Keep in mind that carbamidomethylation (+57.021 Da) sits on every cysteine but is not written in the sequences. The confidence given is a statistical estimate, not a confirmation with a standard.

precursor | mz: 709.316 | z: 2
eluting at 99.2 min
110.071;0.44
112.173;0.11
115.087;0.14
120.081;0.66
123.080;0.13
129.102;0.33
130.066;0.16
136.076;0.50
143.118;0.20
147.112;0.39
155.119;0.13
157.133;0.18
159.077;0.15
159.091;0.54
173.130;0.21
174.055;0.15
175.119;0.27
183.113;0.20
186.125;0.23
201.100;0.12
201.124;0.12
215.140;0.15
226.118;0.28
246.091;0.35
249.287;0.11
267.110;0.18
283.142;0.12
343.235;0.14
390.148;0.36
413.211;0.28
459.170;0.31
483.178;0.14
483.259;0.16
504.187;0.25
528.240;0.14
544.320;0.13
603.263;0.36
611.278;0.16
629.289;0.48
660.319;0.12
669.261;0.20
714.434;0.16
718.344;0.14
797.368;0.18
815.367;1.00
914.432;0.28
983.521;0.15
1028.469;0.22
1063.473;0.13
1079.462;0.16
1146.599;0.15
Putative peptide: (pyro)-QFMNVWTDHEK
Confidence: 0.99
Lower-ranked matches: nothing close
Mods: cyclisation to pyroglutamate on the N-terminus | Calculated mass: 1416.6132 Da | Source protein: Nuclear receptor corepressor 1 (Ncor1, Q60974) | Location: 435-445 | Protein's organism: Mus musculus | Observed mass: 1416.617 Da
Fragment matches:
110.071;0.44 "imm(H)"
112.173;0.11 "?"
115.087;0.14 "?"
120.081;0.66 "imm(F)"
123.080;0.13 "?"
129.102;0.33 "y1-H2O"
130.066;0.16 "?"
136.076;0.50 "?"
143.118;0.20 "?"
147.112;0.39 "y1"
155.119;0.13 "?"
157.133;0.18 "?"
159.077;0.15 "?"
159.091;0.54 "imm(W)"
173.130;0.21 "?"
174.055;0.15 "?"
175.119;0.27 "?"
183.113;0.20 "?"
186.125;0.23 "?"
201.100;0.12 "?"
201.124;0.12 "?"
215.140;0.15 "?"
226.118;0.28 "?"
246.091;0.35 "MN internal"
249.287;0.11 "?"
267.110;0.18 "HE internal"
283.142;0.12 "?"
343.235;0.14 "?"
390.148;0.36 "b3"
413.211;0.28 "y3"
459.170;0.31 "?"
483.178;0.14 "?"
483.259;0.16 "?"
504.187;0.25 "b4"
528.240;0.14 "y4"
544.320;0.13 "?"
603.263;0.36 "b5"
611.278;0.16 "y5-H2O"
629.289;0.48 "y5"
660.319;0.12 "?"
669.261;0.20 "?"
714.434;0.16 "?"
718.344;0.14 "?"
797.368;0.18 "y6-H2O"
815.367;1.00 "y6"
914.432;0.28 "y7"
983.521;0.15 "?"
1028.469;0.22 "y8"
1063.473;0.13 "?"
1079.462;0.16 "?"
1146.599;0.15 "?"

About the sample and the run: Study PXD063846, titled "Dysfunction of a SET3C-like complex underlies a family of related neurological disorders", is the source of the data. Sample source (organism): Mus musculus. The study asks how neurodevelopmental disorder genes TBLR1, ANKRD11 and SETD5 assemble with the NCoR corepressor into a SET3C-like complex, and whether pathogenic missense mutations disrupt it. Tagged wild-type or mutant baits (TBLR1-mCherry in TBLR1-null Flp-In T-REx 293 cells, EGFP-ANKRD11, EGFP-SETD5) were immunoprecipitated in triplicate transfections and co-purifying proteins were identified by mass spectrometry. Experimental condition: strain: Flp-In T-REx 293; material: cells; genotype: TBLR1 knockout; treatment: bait: wild-type TBLR1-mCherry. The enzyme used for digestion was trypsin. MS/MS fragmentation: HCD.